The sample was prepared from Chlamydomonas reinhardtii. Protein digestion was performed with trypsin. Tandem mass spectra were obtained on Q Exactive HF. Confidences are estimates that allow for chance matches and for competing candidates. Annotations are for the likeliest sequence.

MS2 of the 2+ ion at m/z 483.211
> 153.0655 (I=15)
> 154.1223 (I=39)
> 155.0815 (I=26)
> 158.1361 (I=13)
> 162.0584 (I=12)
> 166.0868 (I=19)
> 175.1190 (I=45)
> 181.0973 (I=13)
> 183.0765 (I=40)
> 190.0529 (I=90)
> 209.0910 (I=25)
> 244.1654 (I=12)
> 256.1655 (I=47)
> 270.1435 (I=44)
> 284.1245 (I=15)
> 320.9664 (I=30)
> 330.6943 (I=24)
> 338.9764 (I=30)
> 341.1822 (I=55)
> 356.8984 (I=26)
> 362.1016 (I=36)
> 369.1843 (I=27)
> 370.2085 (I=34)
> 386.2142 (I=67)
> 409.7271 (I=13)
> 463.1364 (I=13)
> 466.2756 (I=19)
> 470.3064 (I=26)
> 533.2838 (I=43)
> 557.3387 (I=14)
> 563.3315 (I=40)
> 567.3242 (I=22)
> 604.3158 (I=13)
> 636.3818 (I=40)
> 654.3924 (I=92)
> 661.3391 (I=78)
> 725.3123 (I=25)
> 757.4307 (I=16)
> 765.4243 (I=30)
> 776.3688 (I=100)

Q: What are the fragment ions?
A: y1 = 175.1190, y3 = 386.2142, y4 = 533.2838, y5 = 604.3158, y6 = 661.3391, y7 = 776.3688, b1 = 190.0529, b3 = 362.1016, y3-17 = 369.1843, a1 = 162.0584

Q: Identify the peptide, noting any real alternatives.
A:
* (ac)-M(ox)DGAFPNR - 99%

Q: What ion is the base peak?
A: Peak at m/z 776.3688, assigned y7: the last 7 residues (DGAFPNR), charge 1+.